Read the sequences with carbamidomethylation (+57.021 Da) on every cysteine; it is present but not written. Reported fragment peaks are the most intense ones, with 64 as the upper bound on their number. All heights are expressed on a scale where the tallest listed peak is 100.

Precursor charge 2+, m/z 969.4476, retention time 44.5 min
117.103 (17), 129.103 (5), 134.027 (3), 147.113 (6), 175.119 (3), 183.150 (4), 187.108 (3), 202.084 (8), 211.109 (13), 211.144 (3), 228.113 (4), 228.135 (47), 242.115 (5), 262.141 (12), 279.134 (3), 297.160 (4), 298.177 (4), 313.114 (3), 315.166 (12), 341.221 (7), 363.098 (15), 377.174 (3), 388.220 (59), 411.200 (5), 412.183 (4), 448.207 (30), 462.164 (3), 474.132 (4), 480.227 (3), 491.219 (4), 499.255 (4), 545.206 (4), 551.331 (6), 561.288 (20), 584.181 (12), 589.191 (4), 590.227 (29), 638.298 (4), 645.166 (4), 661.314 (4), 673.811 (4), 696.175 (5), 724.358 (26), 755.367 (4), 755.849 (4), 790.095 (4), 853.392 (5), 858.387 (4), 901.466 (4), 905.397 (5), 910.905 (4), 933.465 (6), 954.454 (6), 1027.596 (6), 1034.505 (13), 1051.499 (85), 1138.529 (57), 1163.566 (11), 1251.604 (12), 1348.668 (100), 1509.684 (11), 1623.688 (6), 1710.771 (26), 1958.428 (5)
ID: VQSN[+0.9840]CPLSPTEYLGEDK
Reliability: confident, 99%
Competing matches: none found
Mass error: +4.2 ppm
Share of listed intensity explained: 67%
Backbone bonds with an ion: 13 of 16
Protein: von Willebrand factor A domain-containing protein 5A (VWA5A, O00534)
Species: Homo sapiens
Precursor neutral mass: 1936.881 Da
Stretches of unproven order: V1-Q2, N4-C5, G14-E15
Peak identities:
- 129.103: y1-H2O
- 147.113: y1
- 183.150: PL-CO internal
- 211.109: b2-NH3
- 211.144: PL internal
- 228.135: b2
- 262.141: y2
- 297.160: b3-H2O
- 298.177: PLS internal
- 315.166: b3
- 363.098: SN[+0.9840]C internal
- 412.183: b4-H2O
- 448.207: y4
- 491.219: PTEY internal
- 561.288: y5
- 590.227: b5
- 724.358: y6
- 853.392: y7
- 910.905: y16-H2O++
- 954.454: y8
- 1051.499: y9
- 1138.529: y10
- 1251.604: y11
- 1348.668: y12
- 1710.771: y15

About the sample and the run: Organism: Homo sapiens. The digesting enzyme was trypsin. Fragmentation method: HCD.